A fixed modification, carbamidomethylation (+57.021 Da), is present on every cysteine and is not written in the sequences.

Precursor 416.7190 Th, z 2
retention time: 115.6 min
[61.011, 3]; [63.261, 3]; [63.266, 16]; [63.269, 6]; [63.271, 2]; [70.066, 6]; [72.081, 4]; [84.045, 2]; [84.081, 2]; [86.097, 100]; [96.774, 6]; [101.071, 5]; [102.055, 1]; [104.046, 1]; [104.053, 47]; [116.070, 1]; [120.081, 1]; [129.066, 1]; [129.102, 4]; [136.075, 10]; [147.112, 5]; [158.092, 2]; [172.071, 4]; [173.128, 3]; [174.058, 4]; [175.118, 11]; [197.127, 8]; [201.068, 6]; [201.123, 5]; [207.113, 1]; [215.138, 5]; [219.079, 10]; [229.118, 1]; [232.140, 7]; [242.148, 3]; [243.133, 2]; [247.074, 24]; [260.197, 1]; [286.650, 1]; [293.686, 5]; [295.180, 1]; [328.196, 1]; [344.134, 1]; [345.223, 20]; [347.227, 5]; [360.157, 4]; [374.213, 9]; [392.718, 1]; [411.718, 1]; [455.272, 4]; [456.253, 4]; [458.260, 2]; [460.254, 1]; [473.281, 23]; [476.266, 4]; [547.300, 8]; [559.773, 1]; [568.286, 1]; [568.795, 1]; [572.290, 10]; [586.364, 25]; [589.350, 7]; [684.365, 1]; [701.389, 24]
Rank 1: MDIQLGR (confidence 98%)
Calculated mass: 831.4273 Da | Precursor error: -4.6 ppm | Explained intensity: 67% | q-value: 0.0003 | Observed mass: 831.423 Da
Ion assignments:
[61.011, 3] (?); [63.261, 3] (?); [63.266, 16] (?); [63.269, 6] (?); [63.271, 2] (?); [70.066, 6] (?); [72.081, 4] (?); [84.045, 2] (Imm-Q-NH3); [84.081, 2] (?); [86.097, 100] (Imm-L/I); [96.774, 6] (?); [101.071, 5] (Imm-Q); [102.055, 1] (?); [104.046, 1] (?); [104.053, 47] (Imm-M); [116.070, 1] (?); [120.081, 1] (?); [129.066, 1] (?); [129.102, 4] (?); [136.075, 10] (?); [147.112, 5] (?); [158.092, 2] (y1-NH3); [172.071, 4] (?); [173.128, 3] (?); [174.058, 4] (?); [175.118, 11] (y1); [197.127, 8] (?); [201.068, 6] (?); [201.123, 5] (internal-DI-CO); [207.113, 1] (?); [215.138, 5] (?); [219.079, 10] (a2); [229.118, 1] (internal-DI); [232.140, 7] (y2); [242.148, 3] (internal-IQ); [243.133, 2] (?); [247.074, 24] (b2); [260.197, 1] (?); [286.650, 1] (?); [293.686, 5] (y5++); [295.180, 1] (?); [328.196, 1] (y3-NH3); [344.134, 1] (?); [345.223, 20] (y3); [347.227, 5] (?); [360.157, 4] (b3); [374.213, 9] (?); [392.718, 1] (?); [411.718, 1] (?); [455.272, 4] (y4-H2O); [456.253, 4] (y4-NH3); [458.260, 2] (?); [460.254, 1] (?); [473.281, 23] (y4); [476.266, 4] (?); [547.300, 8] (?); [559.773, 1] (?); [568.286, 1] (?); [568.795, 1] (?); [572.290, 10] (?); [586.364, 25] (y5); [589.350, 7] (?); [684.365, 1] (y6-NH3); [701.389, 24] (y6)

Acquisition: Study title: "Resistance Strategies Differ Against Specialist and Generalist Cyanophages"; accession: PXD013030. Sample details: organism: Synechococcus; treatment: cyanophage infection. Digestion protease: trypsin. Which instrument and fragmentation? Q Exactive and HCD.